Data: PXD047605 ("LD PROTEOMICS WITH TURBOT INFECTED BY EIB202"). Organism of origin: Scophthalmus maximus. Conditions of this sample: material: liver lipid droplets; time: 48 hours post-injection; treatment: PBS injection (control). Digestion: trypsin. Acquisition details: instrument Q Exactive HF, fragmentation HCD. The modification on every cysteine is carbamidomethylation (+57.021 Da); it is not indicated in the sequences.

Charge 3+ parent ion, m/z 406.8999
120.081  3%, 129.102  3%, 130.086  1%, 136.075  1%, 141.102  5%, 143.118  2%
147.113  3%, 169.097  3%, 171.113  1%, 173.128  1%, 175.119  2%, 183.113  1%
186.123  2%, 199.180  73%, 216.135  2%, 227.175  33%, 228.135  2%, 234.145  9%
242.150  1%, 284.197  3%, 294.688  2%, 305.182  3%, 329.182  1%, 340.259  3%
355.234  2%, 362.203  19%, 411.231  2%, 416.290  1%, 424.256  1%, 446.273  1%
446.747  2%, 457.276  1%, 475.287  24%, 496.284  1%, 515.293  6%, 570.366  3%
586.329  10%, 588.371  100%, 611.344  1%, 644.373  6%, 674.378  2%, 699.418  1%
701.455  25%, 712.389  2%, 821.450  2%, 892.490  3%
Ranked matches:
1. LNVAFEELKR (prob. 90%)
Mods: none
Elemental formula: C55H91N15O16
Error: +0.9 ppm
Explained intensity: 6%
Bonds covered: 6 of 9
Neutral mass: 1217.678 Da
Stretches of unproven order: L1-N2, L8-K9
Annotated peaks:
- y1, 175.119
- y3, 416.290
- y5, 674.378
- y6, 821.450
- y6²⁺, 411.231
- y7, 892.490
- y7²⁺, 446.747
- y8²⁺, 496.284
- b2, 228.135
- y5-NH3²⁺, 329.182
- imm(F), 120.081